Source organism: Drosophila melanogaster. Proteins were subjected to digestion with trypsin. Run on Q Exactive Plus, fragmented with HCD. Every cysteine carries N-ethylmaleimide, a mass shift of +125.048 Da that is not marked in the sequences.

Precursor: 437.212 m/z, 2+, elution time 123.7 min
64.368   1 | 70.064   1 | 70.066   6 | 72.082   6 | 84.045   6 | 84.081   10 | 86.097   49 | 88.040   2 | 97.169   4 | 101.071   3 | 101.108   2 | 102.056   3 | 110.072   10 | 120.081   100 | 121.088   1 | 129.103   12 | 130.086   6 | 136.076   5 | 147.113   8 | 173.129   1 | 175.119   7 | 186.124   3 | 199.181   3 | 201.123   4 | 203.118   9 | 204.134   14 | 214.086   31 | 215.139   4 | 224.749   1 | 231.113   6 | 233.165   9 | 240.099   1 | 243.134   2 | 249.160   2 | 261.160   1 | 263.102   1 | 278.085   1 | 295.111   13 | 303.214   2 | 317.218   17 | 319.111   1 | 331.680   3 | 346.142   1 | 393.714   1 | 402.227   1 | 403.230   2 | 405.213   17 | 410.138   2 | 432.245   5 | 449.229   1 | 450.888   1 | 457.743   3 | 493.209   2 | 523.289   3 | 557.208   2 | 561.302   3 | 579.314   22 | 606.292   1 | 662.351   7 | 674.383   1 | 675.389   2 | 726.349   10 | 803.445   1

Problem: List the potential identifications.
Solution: FM(ox)FDLGK
Reliability: near certain
Could also be: -

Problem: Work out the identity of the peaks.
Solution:
- imm K-NH3, 84.08
- imm L/I, 86.10
- imm D, 88.04
- imm K, 101.11
- imm F, 120.08
- y1-H2O, 129.10
- y1-NH3, 130.09
- y1, 147.11
- y2-H2O, 186.12
- y2, 204.13
- b2-CH4SO, 231.11
- internal FD, 263.10
- b2, 295.11
- y3, 317.22
- p-CH4SO^2+, 405.21
- internal M(ox)FD, 410.14
- y4, 432.25
- b4-CH4SO, 493.21
- b4, 557.21
- y5-H2O, 561.30
- y5, 579.31
- b5-CH4SO, 606.29
- y6-CH4SO, 662.35
- y6, 726.35

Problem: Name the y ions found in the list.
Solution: y1, y2, y3, y4, y5 and y6.